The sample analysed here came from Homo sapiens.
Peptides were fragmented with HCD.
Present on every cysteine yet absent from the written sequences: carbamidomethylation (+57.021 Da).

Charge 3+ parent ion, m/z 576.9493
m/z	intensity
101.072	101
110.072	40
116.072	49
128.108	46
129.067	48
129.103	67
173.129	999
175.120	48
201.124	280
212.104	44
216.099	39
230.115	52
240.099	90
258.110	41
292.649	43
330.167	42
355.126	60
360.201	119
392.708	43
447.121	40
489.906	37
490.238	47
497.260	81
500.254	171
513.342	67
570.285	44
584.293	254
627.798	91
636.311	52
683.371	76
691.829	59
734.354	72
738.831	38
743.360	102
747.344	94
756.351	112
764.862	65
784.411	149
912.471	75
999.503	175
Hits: {"TVEQDR(+0.98)SQTVSHGGAR": "65%", "TVEQ(+0.98)DRSQTVSHGGAR": "25%", "TVEQDRSQ(+0.98)TVSHGGAR": "10%"}
Positional isomers that this scan does not fully resolve.
From protein: Cornulin (CRNN, Q9UBG3)
Species: Homo sapiens
Precursor neutral mass: 1727.826 Da
Peak identities (first sequence):
101.072	101	imm(Q)
110.072	40	imm(H)
116.072	49	n/a
128.108	46	n/a
129.067	48	internal GA
129.103	67	n/a
173.129	999	a2
175.120	48	y1
201.124	280	b2
212.104	44	internal QT-H2O
216.099	39	internal SQ
230.115	52	internal QT
240.099	90	internal EQ-H2O
258.110	41	internal EQ
292.649	43	y6^2
330.167	42	b3
355.126	60	n/a
360.201	119	y4
392.708	43	y8^2
447.121	40	n/a
489.906	37	n/a
490.238	47	n/a
497.260	81	y5
500.254	171	y10^2
513.342	67	n/a
570.285	44	y11-NH3^2
584.293	254	y6
627.798	91	y12-NH3^2
636.311	52	y12^2
683.371	76	n/a
691.829	59	y13-NH3^2
734.354	72	n/a
738.831	38	n/a
743.360	102	n/a
747.344	94	n/a
756.351	112	y14-NH3^2
764.862	65	y14^2
784.411	149	y8
912.471	75	y9
999.503	175	y10